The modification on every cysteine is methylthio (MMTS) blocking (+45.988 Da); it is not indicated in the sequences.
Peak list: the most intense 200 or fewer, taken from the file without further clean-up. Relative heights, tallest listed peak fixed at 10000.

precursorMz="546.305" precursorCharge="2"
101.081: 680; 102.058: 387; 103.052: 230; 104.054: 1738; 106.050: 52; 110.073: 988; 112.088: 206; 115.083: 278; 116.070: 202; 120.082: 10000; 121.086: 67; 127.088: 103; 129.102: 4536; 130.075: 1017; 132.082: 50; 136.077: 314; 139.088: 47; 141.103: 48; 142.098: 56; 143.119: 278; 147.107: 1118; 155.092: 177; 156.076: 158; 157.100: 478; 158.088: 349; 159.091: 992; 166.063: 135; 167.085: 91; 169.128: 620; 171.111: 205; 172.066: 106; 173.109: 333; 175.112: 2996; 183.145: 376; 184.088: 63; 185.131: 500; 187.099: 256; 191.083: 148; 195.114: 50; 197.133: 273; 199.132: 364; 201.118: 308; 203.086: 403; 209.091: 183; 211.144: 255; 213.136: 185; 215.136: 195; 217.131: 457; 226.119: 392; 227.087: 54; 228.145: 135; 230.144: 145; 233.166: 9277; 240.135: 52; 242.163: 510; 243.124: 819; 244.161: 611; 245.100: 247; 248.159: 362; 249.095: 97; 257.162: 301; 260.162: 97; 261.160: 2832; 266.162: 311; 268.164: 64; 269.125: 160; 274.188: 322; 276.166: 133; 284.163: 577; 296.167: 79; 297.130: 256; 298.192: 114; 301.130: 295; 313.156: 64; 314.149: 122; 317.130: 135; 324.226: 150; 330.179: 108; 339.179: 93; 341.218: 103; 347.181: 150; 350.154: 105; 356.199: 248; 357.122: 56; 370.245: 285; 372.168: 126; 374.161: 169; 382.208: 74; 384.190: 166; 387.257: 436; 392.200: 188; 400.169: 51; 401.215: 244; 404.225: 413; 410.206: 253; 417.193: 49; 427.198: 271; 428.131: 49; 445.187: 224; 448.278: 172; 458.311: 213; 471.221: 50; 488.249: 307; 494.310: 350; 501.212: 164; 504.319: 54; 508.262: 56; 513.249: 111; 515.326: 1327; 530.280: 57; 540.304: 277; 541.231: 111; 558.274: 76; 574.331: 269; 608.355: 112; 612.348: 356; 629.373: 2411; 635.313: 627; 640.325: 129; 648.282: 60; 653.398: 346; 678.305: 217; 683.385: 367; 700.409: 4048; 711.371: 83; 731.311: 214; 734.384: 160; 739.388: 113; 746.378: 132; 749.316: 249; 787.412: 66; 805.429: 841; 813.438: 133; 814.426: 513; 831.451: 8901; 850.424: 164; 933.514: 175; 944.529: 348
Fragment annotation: imm. M = 104.054; imm. R-NH3 = 112.088; imm. F = 120.082; imm. F isotope = 121.086; int. AL = 185.131; int. MA = 203.086; a2 = 233.166; y2-NH3 = 257.162; b2 = 261.160; y2 = 274.188; int. ANGA = 314.149; int. MAN = 317.130; int. GALV = 341.218; y3-NH3 = 370.245; b3 = 392.200; y4 = 458.311; y5 = 515.326; y6-NH3 = 612.348; y6 = 629.373; y7-NH3 = 683.385; y7 = 700.409; y8-NH3 = 814.426; y8 = 831.451; y9 = 944.529
Top candidate: FIMANGALVR, firm
Modifications: none; Molecular formula: C49H82N14O12S; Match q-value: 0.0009; Precursor neutral mass: 1090.595 Da; Residues whose order the peaks leave open: A7-L8, V9-R10

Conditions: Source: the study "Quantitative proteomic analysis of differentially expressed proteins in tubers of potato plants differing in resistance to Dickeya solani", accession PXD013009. Taxon: Solanum tuberosum. The study compares tuber proteomes of potato cultivars and diploid Solanum hybrid clones that are highly resistant or susceptible to the soft-rot bacterium Dickeya solani. Tubers were wounded and inoculated with bacteria, mock-inoculated with water, or left intact, and sampled 8 hours later for label-free proteomics. The sample: material: tuber tissue. Cleaved with trypsin. Instrument = Q Exactive.